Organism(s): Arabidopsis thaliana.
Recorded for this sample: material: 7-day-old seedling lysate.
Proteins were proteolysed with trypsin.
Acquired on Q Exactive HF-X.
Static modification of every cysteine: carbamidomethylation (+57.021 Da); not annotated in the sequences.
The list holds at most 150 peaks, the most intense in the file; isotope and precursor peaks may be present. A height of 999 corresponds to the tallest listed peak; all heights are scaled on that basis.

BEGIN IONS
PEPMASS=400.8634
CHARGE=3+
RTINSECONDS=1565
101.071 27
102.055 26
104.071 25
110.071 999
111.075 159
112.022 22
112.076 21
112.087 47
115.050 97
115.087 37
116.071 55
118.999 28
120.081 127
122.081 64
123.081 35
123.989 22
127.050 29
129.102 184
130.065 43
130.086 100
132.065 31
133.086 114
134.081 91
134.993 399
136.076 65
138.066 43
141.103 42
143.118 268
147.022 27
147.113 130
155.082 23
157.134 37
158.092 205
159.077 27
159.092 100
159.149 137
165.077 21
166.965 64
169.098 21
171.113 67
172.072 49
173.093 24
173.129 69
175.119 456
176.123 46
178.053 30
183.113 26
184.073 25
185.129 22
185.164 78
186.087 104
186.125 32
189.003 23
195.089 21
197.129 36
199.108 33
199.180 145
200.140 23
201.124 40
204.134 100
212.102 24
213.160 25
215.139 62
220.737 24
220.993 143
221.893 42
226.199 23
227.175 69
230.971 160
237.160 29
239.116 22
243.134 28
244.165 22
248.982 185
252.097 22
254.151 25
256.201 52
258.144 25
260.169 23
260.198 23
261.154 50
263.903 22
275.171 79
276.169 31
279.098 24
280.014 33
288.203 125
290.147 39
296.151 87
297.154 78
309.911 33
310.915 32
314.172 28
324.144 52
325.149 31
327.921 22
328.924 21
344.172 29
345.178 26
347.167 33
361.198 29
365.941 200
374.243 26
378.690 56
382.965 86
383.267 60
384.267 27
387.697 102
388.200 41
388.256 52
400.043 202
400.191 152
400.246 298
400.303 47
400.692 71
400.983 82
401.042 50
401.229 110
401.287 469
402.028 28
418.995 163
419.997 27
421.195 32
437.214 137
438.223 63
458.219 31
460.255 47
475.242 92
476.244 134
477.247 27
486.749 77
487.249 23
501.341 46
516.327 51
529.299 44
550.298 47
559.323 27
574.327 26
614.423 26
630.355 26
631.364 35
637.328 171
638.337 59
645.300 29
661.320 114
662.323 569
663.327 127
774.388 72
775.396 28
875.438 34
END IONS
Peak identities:
m/z 175.119: y1+
m/z 290.147: y2+
m/z 437.214: y3+
m/z 550.298: y4+
m/z 637.328: y5+
m/z 774.388: y6+
m/z 387.697: y6++
m/z 875.438: y7+
m/z 438.223: y7++
m/z 486.749: y8++
m/z 115.050: b2+
m/z 158.092: y1-NH3+
m/z 378.690: y6-H2O++
m/z 110.071: immonium H
m/z 112.087: immonium R-NH3
m/z 120.081: immonium F
m/z 111.075: immonium H isotope
m/z 176.123: y1+ isotope
m/z 388.200: y6++ isotope
m/z 487.249: y8++ isotope
m/z 638.337: y5+ isotope
m/z 775.396: y6+ isotope
Potential peptides:
- GGNPTHSIFDR (prob. 99%)
Modifications: none | Molecular formula: C51H77N17O17 | Calculated mass: 1199.5683 Da | Precursor mass error: +0.0 ppm